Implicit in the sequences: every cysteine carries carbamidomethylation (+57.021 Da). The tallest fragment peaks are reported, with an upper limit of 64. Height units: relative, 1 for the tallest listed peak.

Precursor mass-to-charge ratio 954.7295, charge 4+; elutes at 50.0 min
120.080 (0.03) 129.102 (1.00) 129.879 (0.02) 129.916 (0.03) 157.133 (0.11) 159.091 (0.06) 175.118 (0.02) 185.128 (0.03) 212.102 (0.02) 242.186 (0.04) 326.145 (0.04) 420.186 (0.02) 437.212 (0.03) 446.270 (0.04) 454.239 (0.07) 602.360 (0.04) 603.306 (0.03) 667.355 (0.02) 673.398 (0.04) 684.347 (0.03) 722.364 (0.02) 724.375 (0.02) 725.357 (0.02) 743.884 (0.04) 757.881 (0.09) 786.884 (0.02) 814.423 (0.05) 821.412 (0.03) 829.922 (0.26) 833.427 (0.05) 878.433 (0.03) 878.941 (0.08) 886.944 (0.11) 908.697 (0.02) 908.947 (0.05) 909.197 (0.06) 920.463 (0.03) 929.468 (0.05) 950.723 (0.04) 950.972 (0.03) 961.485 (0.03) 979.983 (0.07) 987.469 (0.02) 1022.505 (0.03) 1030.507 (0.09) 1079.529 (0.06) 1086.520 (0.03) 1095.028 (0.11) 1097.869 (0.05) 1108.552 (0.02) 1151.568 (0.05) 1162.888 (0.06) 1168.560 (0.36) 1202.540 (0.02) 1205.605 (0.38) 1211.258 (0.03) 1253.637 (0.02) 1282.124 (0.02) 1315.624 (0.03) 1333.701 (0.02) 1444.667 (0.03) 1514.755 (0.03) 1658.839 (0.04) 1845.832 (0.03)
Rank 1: ALKPDNRIESEGGFIETWNPNNKPFQCAGVALSR 99%
Modified residues: only the fixed ones
Molecular formula: C167H259N49O52S
Theoretical neutral mass: 3814.8849 Da
Mass error: +1.0 ppm
Intensity explained: 68%
Bond coverage: 21 of 33
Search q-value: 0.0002
Precursor neutral mass: 3814.889 Da
Specificity: one end was not made by the enzyme
Order not shown by the fragments: A1-L2, P4-D5, N6-E11, P20-N21, G29-V30, A31-S33
Peak labels:
120.080  immonium F
157.133  a2
159.091  immonium W
175.118  y1
185.128  b2
212.102  internal-NP
242.186  internal-LK
326.145  internal-NPN
446.270  y4
454.239  internal-PNNK
602.360  y6
603.306  y11 2+
667.355  y12 2+
673.398  y7
684.347  b13 2+
724.375  y13 2+
725.357  internal-PDNRIE
757.881  b14 2+
814.423  b15 2+
821.412  y15-NH3 2+
829.922  y15 2+
833.427  y8
878.433  y16-NH3 2+
878.941  b16 2+
886.944  y16 2+
908.697  y32 4+
908.947  y32 4+ iso1
909.197  y32 4+ iso2
920.463  b17-H2O 2+
929.468  b17 2+
961.485  y9
979.983  y17 2+
1022.505  b18 2+
1030.507  y18 2+
1079.529  b19 2+
1086.520  y19-NH3 2+
1095.028  y19 2+
1097.869  y29 3+
1108.552  y10
1151.568  y20 2+
1168.560  y31 3+
1205.605  y11
1211.258  y32 3+
1253.637  b11
1282.124  y23 2+
1333.701  y12
1514.755  b14
1658.839  y15

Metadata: For digestion, trypsin was used. The peptide ions were fragmented by HCD; the mass spectrometer was Orbitrap Exploris 480.